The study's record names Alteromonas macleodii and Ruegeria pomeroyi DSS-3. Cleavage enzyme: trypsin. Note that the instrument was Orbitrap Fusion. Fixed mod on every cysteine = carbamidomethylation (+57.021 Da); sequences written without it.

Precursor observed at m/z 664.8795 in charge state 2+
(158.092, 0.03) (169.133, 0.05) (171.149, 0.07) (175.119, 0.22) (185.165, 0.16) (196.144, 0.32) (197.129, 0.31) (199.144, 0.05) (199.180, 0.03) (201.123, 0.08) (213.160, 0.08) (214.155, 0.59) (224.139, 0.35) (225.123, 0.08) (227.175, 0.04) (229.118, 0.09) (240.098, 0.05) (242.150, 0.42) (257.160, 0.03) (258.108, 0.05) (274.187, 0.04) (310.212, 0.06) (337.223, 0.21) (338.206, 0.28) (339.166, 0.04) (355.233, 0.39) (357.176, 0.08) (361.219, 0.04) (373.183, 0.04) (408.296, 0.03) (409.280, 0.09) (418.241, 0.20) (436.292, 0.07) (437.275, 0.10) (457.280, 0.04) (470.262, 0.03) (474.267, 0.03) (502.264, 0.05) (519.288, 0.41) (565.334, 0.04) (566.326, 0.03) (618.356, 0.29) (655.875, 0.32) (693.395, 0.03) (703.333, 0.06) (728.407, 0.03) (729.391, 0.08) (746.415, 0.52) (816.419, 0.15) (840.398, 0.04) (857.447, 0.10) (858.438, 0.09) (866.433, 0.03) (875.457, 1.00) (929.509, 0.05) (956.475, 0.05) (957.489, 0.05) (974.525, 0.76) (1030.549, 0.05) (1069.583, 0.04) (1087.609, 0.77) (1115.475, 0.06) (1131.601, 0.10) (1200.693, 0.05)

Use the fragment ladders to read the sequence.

Precursor m/z 664.8795 at 2+ works out to 1327.744 Da neutral mass.

The y-ion series, read from the C-terminus, with a start of 19.018 (water plus a proton):
y1 175.119: +156.101 = R
y2 274.187: +99.068 = V
y3 361.219: +87.032 = S
y4 418.241: +57.022 = G
y5 519.288: +101.047 = T
y6 618.356: +99.068 = V
y7 746.415: +128.059 = Q
y8 875.457: +129.042 = E
y9 974.525: +99.068 = V
y10 1087.609: +113.084 = L/I
y11 1200.693: +113.084 = L/I
The gap from the last y ion to the whole peptide (MH+) is 128.06, which corresponds to Q

Reading the b ions from the N-terminus, with a proton (1.007) as the start:
b2 242.150: +241.143 = a gap, perhaps L/I + Q
b3 355.233: +113.083 = L/I

The peptide in the match is QLLVEQVTGSVR, at 1327.746 Da by calculation. The mass differences alone cannot distinguish L from I.

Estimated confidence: confident
Labelled peaks:
m/z 158.092: y1-NH3
m/z 175.119: y1
m/z 185.165: LV-CO internal
m/z 199.180: LL-CO internal
m/z 201.123: VT internal
m/z 213.160: LV internal
m/z 214.155: a2
m/z 224.139: b2-H2O
m/z 225.123: b2-NH3
m/z 227.175: LL internal
m/z 229.118: VE internal
m/z 240.098: EQ-H2O internal
m/z 242.150: b2
m/z 257.160: y2-NH3
m/z 258.108: EQ internal
m/z 274.187: y2
m/z 337.223: b3-H2O
m/z 338.206: b3-NH3
m/z 339.166: VEQ-H2O internal
m/z 355.233: b3
m/z 357.176: VEQ internal
m/z 361.219: y3
m/z 418.241: y4
m/z 436.292: b4-H2O
m/z 437.275: b4-NH3
m/z 470.262: LVEQ internal
m/z 502.264: y5-NH3
m/z 519.288: y5
m/z 565.334: b5-H2O
m/z 618.356: y6
m/z 655.875: precursor-H2O++
m/z 693.395: b6-H2O
m/z 728.407: y7-H2O
m/z 729.391: y7-NH3
m/z 746.415: y7
m/z 857.447: y8-H2O
m/z 858.438: y8-NH3
m/z 875.457: y8
m/z 974.525: y9
m/z 1087.609: y10
m/z 1200.693: y11
Likely co-fragmented peptide: VVTTILNDDALR (2+), giving b2 199.144, y4 474.267, y6 703.333, y7 816.419, y8 929.509, y9 1030.549, y10 1131.601